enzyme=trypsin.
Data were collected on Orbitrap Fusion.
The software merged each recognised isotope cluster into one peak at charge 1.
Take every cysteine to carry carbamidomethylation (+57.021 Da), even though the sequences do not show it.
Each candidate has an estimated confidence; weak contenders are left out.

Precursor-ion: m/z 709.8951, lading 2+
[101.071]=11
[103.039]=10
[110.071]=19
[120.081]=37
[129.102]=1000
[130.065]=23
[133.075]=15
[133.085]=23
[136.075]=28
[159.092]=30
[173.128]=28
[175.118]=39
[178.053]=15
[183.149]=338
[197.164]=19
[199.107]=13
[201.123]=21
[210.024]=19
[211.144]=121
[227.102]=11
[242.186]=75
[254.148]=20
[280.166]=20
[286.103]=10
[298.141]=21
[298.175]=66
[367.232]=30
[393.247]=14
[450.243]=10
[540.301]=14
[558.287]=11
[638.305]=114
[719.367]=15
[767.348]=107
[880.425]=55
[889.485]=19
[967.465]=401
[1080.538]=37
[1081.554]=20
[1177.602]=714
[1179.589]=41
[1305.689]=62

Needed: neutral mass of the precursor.
The value is 1417.776 Da, the product of (m/z − 1.00728) and 2.

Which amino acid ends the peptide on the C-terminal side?
The residue is arginine (R).

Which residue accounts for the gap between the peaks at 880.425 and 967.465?
That is a gap of 87.040, so it matches serine (S) (residue mass 87.032).

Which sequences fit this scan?
IKPISLEGMFQR
P(correct): 99%

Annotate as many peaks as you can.
imm(Q) at 101.071, imm(F) at 120.081, internal IS-CO at 173.128, y1 at 175.118, internal PI-CO at 183.149, internal IS at 201.123, internal PI at 211.144, b2 at 242.186, internal PIS-H2O at 280.166, internal PIS at 298.175, y3 at 450.243, internal PISLE at 540.301, y5 at 638.305, y6 at 767.348, y7 at 880.425, y8 at 967.465, y9 at 1080.538, y10 at 1177.602, y11 at 1305.689